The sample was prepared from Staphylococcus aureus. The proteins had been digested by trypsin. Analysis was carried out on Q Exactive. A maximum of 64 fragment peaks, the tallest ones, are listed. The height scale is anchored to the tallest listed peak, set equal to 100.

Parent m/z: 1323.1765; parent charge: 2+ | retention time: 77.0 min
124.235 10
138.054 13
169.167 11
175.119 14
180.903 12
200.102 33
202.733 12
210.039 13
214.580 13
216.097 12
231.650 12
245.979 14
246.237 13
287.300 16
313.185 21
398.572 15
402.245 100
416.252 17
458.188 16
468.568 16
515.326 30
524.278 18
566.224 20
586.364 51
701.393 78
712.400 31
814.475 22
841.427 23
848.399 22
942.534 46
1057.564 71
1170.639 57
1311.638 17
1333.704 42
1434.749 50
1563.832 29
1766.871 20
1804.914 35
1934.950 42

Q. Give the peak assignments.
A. 175.119 y1, 402.245 y3, 515.326 y4, 586.364 y5, 701.393 y6, 814.475 y7, 942.534 y8, 1057.564 y9, 1170.639 y10, 1333.704 y11, 1434.749 y12, 1804.914 y15, 200.102 b2, 313.185 b3, 712.400 b7, 216.097 internal TN

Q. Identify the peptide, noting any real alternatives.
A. AQIATNIENQQTYIDQIDAILNR [99%]